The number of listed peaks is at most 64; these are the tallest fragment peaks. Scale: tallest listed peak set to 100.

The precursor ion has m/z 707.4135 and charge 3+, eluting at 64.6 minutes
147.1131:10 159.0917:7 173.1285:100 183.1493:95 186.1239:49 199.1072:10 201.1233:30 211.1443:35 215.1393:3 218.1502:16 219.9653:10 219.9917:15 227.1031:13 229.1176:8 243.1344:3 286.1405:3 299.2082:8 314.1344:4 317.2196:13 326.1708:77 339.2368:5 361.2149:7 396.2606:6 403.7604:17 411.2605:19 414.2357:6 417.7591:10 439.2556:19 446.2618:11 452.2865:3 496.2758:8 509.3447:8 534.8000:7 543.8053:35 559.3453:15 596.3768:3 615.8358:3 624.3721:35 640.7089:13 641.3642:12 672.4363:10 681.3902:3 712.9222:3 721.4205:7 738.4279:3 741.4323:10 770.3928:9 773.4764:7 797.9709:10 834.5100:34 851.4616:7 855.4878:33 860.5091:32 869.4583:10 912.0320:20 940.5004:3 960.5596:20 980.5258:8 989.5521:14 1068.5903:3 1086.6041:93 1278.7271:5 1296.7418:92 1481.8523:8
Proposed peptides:
  TVPLDIGKPIPESTLLEVAK | 0.99
Molecular formula: C97H166N22O30 | Calculated monoisotopic mass: 2119.2140 Da | Mass error: +2.2 ppm | Precursor neutral mass: 2119.219 Da | Order taken from the database: T1-V2, P9-I10
What each peak is: y1 147.1131, a2 173.1285, int. PL-CO 183.1493, int. GK 186.1239, int. PE-CO 199.1072, b2 201.1233, int. PL 211.1443, int. TL 215.1393, y2 218.1502, int. PE 227.1031, int. LD 229.1176, int. LE 243.1344, int. DIG 286.1405, y3-H2O 299.2082, int. PES 314.1344, y3 317.2196, int. PLD 326.1708, int. KPI 339.2368, int. IGKP 396.2606, b4 411.2605, int. DIGK 414.2357, int. PLDI 439.2556, y4 446.2618, int. PLDIG 496.2758, y10-H2O++ 534.8000, y10++ 543.8053, y5 559.3453, int. PLDIGK 624.3721, y18+++ 640.7089, y6 672.4363, y13++ 712.9222, y14++ 741.4323, y7 773.4764, y15++ 797.9709, y16++ 855.4878, y8 860.5091, y17++ 912.0320, y18++ 960.5596, y9 989.5521, y10-H2O 1068.5903, y10 1086.6041, y12-H2O 1278.7271, y12 1296.7418, y14 1481.8523

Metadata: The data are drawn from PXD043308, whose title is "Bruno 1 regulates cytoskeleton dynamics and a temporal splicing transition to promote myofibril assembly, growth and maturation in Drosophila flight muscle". This one is from Drosophila melanogaster. Dissected flight muscle (30 flies per sample) processed with iST kit (trypsin); peptides separated on 25 cm C18 nanoLC column, 100 min gradient; Q Exactive HF, data-dependent top-10 acquisition, label-free. Recorded for this sample: material: flight muscle. Enzyme used for proteolysis: trypsin. The instrument in this experiment was Q Exactive HF; ions were fragmented by HCD.